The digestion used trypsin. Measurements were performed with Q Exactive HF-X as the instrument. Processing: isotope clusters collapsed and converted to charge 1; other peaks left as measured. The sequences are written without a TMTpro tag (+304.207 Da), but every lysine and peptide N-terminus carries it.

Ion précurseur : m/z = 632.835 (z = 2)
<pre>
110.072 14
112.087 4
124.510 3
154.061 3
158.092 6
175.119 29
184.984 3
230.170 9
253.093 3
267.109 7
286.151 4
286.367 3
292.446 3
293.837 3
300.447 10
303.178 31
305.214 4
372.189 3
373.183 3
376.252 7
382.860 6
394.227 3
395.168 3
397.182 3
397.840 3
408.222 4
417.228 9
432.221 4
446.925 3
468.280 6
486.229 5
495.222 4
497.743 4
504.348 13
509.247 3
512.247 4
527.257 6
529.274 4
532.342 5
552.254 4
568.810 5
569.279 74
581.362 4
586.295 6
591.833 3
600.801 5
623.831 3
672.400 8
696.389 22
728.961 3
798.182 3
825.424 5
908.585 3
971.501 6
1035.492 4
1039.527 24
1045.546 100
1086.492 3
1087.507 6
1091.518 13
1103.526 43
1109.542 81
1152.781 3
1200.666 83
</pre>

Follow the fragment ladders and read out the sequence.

Precursor at m/z 632.835 and 2+, hence neutral mass 1263.655 Da.

y-ion ladder, read starting at the C-terminus, from H2O plus a proton (19.018):
y1 175.119: +156.101 = R
y2 303.178: +128.059 = Q
y3 432.221: +129.043 = E
y4 569.279: +137.058 = H
From the end of the y ladder to the whole peptide (MH+): 695.38 = an unresolved gap

Stepping through the b ions from the N-terminus, beginning from a proton (1.007):
b1 468.280: +467.273 = Y with the terminal +304.21
b2 581.362: +113.082 = L/I
b3 696.389: +115.027 = D

The sequence assigned to this spectrum is YLDHEQR, and its computed mass is 1263.653 Da. Caveat: nothing in these steps tells L from I.

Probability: 98%
Fragment assignments: y4 = 569.28, y2 = 303.18, y1 = 175.12, b3 = 696.39, Imm-H = 110.07, b4++ = 417.23, y1-NH3 = 158.09, b1 = 468.28, Imm-R-NH3 = 112.09, intact tag = 305.21, b4-H2O++ = 408.22, y2-NH3 = 286.15, y4-NH3 = 552.25, y3 = 432.22, LDHE internal = 495.22, b2 = 581.36, precursor-H2O++ = 623.83, HEQ internal = 395.17